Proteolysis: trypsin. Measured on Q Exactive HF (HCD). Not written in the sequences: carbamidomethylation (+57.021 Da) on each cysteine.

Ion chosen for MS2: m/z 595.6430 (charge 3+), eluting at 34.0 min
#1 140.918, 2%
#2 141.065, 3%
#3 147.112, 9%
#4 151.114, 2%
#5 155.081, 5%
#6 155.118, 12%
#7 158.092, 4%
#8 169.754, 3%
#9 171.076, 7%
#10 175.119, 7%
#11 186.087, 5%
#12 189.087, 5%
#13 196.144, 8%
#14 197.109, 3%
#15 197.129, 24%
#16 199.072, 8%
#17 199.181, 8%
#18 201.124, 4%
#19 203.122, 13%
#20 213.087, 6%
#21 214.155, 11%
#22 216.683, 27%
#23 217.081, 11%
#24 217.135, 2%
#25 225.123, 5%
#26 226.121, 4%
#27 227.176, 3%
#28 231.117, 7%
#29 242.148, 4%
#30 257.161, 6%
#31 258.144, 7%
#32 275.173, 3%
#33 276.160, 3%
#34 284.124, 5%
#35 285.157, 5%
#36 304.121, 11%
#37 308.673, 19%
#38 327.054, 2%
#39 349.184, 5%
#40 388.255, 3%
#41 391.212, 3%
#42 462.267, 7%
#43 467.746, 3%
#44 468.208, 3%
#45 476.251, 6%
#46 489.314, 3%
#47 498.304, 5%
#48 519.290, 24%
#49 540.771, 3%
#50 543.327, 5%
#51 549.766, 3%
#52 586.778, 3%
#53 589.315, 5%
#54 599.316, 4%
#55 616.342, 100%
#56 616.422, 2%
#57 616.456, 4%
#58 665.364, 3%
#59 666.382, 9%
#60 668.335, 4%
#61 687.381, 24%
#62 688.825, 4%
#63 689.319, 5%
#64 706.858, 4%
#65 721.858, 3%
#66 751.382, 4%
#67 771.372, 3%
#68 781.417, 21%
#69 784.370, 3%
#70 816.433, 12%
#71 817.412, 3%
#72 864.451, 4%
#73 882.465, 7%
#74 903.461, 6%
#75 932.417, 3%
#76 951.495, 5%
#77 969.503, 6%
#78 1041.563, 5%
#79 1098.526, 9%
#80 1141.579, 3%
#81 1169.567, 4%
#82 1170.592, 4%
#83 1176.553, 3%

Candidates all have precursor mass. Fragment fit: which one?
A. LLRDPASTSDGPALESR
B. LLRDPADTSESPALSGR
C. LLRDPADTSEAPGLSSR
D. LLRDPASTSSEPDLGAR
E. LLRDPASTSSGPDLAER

LLRDPADTSEAPGLSSR (C).

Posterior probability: 0.99
Ion assignments:
  155.081 int(PG)
  158.092 y1-NH3
  171.076 int(TS-H2O)
  175.119 y1
  189.087 int(TS)
  199.072 int(DT-H2O)
  199.181 a2
  201.124 int(LS)
  213.087 int(DP)
  217.081 int(DT)
  226.121 int(APG)
  227.176 b2
  258.144 int(GLS)
  284.124 int(DPA)
  308.673 y6^2+
  349.184 y3
  391.212 b7^2+
  462.267 y4
  476.251 b9-H2O^2+
  498.304 b4
  519.290 y5
  540.771 b10-H2O^2+
  549.766 b10^2+
  586.778 y12-H2O^2+
  599.316 y6-NH3
  616.342 y6
  666.382 b6
  687.381 y7
  771.372 y15-NH3^2+
  781.417 b7
  816.433 y8
  864.451 b8-H2O
  882.465 b8
  903.461 y9
  951.495 b9-H2O
  969.503 b9
  1098.526 b10
  1141.579 a11
  1169.567 b11